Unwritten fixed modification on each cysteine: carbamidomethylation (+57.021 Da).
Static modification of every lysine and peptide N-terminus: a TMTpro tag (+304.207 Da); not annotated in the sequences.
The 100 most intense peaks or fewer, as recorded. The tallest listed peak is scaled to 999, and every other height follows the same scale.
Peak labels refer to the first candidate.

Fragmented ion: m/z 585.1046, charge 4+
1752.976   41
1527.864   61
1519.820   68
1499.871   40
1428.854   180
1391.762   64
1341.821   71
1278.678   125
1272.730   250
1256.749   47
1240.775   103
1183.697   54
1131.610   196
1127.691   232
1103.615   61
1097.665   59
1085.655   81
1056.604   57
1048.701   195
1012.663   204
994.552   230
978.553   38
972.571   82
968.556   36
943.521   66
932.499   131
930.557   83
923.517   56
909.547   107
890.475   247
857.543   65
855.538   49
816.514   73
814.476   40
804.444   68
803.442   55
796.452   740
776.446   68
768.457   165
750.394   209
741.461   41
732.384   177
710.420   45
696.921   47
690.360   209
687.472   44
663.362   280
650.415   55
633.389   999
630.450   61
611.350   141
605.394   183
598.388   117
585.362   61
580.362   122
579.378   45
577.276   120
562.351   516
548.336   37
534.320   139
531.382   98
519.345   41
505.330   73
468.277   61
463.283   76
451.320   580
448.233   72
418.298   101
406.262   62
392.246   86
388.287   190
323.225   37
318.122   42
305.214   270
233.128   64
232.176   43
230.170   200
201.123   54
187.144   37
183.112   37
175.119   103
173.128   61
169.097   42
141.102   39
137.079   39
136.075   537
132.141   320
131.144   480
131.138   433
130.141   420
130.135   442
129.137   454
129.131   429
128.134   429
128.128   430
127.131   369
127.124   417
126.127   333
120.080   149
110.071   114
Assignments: 451.320 = y1 +K, 580.362 = y2 +E, 1012.663 = y3 +K, 1127.691 = y4 +D, 1240.775 = y5 +L, 1341.821 = y6 +T, 1428.854 = y7 +S, 392.246 = b1 +S, 505.330 = b2 +L, 562.351 = b3 +G, 633.389 = b4 +A, 796.452 = b5 +Y, 978.553 = b7-H2O, 605.394 = a4, 768.457 = a5, 136.075 = imm Y, 305.214 = whole tag, 126.127 = tag reporter, 127.124 = tag reporter, 127.131 = tag reporter, 128.128 = tag reporter, 128.134 = tag reporter, 129.131 = tag reporter, 129.137 = tag reporter, 130.135 = tag reporter, 130.141 = tag reporter, 131.138 = tag reporter, 131.144 = tag reporter, 132.141 = tag reporter, 137.079 = imm Y iso1
Plausible peptides:
  SLGAYISTLDKEK, 90%
Modified residues: only the fixed ones | Molecular formula: C87[13C]21H180N18[15N]6O31 | Calculated monoisotopic mass: 2336.3773 Da | Mass error: +5.1 ppm | Intensity explained: 61% | Cleavages seen: 12 of 12 | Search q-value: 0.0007 | From protein: Pyridoxal-dependent decarboxylase domain-containing protein 1 (Pdxdc1, Q99K01) | Organism: Mus musculus | Neutral mass: 2336.389 Da | Termini: one end was not made by the enzyme

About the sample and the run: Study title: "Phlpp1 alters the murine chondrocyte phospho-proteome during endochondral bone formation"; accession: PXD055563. Source organism: Mus musculus. Sample details: material: chondrocytes; extract: total protein (unenriched); fraction: 04. Proteins were subjected to digestion with trypsin. Recorded on Orbitrap Fusion Lumos.